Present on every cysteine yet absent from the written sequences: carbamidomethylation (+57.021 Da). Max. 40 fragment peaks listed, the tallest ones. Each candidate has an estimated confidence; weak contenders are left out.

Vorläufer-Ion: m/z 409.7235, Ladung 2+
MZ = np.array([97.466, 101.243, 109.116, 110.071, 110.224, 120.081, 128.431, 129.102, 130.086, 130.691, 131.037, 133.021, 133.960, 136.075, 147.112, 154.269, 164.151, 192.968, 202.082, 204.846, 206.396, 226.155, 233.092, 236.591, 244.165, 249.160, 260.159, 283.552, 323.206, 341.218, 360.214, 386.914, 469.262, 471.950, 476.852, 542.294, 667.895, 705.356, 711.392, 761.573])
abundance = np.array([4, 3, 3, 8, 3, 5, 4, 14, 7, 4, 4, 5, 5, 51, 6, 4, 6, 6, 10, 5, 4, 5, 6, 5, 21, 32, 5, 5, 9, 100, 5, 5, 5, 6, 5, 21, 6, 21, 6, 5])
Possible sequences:
- LYSNPPK [almost certain, 99%]
Molecular formula: C38H59N9O11 | Monoisotopic mass: 817.4334 Da | Precursor mass error: -1.2 ppm | Bond coverage: 5 of 6 | Protein match: Glutamine--tRNA ligase (Fjoh_1012, A5FL79) | Location: 683-689 | Measured neutral mass: 817.432 Da | Residues the ladder does not order: S3-N4
Peaks accounted for: y1 = 147.112, y2 = 244.165, y3 = 341.218, y5 = 542.294, y6 = 705.356, y1-H2O = 129.102, y1-NH3 = 130.086, y2-H2O = 226.155, y3-H2O = 323.206, a2 = 249.160, int SN = 202.082, Y immonium = 136.075

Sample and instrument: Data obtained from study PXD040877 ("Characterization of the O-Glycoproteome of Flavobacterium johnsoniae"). In terms of species, the sample is from Flavobacterium johnsoniae UW101. Recorded for this sample: strain: UW101; extract: SDS-PAGE gel bands, trypsin digest. Proteolytic enzyme: trypsin. The measurements were made on Orbitrap Fusion Lumos.